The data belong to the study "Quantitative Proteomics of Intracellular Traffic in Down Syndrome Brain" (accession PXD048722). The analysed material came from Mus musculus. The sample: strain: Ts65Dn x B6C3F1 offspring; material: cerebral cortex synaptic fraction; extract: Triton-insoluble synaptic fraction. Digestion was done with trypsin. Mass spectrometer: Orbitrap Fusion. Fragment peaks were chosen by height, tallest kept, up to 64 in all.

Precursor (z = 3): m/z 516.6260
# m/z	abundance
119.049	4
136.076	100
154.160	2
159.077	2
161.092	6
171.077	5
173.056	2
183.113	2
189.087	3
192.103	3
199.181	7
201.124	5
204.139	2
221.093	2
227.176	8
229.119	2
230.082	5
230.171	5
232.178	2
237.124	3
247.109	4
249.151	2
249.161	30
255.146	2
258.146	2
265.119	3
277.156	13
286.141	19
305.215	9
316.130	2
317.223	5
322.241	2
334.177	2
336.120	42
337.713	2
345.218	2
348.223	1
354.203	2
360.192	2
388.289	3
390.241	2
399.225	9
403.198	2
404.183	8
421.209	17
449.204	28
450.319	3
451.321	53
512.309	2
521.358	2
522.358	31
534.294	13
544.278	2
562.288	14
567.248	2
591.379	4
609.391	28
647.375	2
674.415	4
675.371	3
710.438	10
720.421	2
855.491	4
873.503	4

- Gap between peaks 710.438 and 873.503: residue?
  The difference is 163.065, which corresponds to tyrosine (Y), residue mass 163.063.

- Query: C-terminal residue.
  That is lysine (K).

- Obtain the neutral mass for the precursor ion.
  With 1.00728 as the proton mass, (m/z − 1.00728) × 3 = 1546.856 Da.

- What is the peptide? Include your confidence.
    IYGDIIYTSAK(tmtpro), confident

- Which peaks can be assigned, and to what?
  451.321 = y1, 522.358 = y2, 609.391 = y3, 710.438 = y4, 873.503 = y5, 277.156 = b2, 334.177 = b3, 449.204 = b4, 562.288 = b5, 675.371 = b6, 591.379 = y3-H2O, 855.491 = y5-H2O, 544.278 = b5-H2O, 249.161 = a2, 421.209 = a4, 534.294 = a5, 647.375 = a6, 159.077 = int SA, 161.092 = int TS-CO, 171.077 = int TS-H2O, 173.056 = int GD, 189.087 = int TS, 199.181 = int II-CO, 201.124 = int DI-CO, 221.093 = int YG, 227.176 = int II, 229.119 = int DI, 237.124 = int YT-CO, 247.109 = int YT-H2O, 265.119 = int YT, 286.141 = int GDI, 336.120 = int YGD, 390.241 = int IIY, 399.225 = int GDII, 136.076 = imm(Y), 305.215 = cleaved tag

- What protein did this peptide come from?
  Succinate-semialdehyde dehydrogenase, mitochondrial (Aldh5a1, Q8BWF0), residues 162 to 172.

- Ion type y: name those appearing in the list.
  y1, y2, y3, y4 and y5.

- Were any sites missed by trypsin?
  None.